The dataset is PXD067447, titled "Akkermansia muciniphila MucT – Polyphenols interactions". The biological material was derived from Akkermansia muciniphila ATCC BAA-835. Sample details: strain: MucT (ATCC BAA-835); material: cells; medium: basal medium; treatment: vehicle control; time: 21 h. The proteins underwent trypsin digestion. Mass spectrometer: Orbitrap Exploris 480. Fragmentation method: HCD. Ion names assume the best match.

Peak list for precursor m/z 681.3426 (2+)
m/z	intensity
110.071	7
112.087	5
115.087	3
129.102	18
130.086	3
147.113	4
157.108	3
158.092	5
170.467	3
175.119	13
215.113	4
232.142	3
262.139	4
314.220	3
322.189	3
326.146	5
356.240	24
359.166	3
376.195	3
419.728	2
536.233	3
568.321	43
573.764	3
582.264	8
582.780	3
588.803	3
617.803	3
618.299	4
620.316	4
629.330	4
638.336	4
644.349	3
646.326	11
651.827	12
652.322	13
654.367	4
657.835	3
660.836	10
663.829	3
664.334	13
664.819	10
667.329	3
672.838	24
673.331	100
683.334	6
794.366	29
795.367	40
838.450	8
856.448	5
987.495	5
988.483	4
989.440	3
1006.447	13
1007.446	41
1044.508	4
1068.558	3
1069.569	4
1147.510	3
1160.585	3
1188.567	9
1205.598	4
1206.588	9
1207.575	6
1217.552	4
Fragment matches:
- y1 +R, 175.119
- y2 +G, 232.142
- y4 +GS, 376.195
- y6 +IM, 620.316
- y7 +C(+71.04), 794.366
- y9 +PD, 1006.447
- b3 +KAR, 356.240
- b5 +PD, 568.321
- y1-H2O, 157.108
- y1-NH3, 158.092
- y2-NH3, 215.113
- y4-NH3, 359.166
- imm(R-NH3), 112.087
Proposed peptides:
1. KARPDC(+71.04)IMGSGR - strong, 90%
Mods: propionamide on C6
Calculated monoisotopic mass: 1360.6704 Da
Precursor mass error: +0.2 ppm
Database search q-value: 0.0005
Source protein: Malate dehydrogenase (Oxaloacetate-decarboxylating) (NADP(+)) (Amuc_2106, B2UPN7)
Measured neutral mass: 1360.671 Da
Order not fixed by the main ion series: K1-R3, P4-D5, I7-M8, G9-S10